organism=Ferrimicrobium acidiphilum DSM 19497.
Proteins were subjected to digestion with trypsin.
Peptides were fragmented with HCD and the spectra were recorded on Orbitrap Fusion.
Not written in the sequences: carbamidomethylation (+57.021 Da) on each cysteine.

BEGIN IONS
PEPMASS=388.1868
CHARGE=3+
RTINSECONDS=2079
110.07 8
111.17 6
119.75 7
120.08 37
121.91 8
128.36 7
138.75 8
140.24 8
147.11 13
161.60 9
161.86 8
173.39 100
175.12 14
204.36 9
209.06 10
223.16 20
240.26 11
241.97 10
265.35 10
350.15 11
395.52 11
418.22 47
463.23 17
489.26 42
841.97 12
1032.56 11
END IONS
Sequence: M[Oxidation]EHLFAGWR
Estimated confidence: 0.90
Other candidates: -
Modified residues: oxidation on M1 | Mass error: -0.3 ppm | Matched intensity: 39% | Bonds covered: 3 of 8 | Protein match: AP-4-A phosphorylase (FEAC_02630, A0A0D8FXM1) | Residues: 1-9 | Precursor neutral mass: 1161.539 Da
Interpreted peaks: y3 (418.22), y4 (489.26), immonium F (120.08), b4-CH4SO (463.23), y1 (175.12), b3-CH4SO (350.15), immonium H (110.07)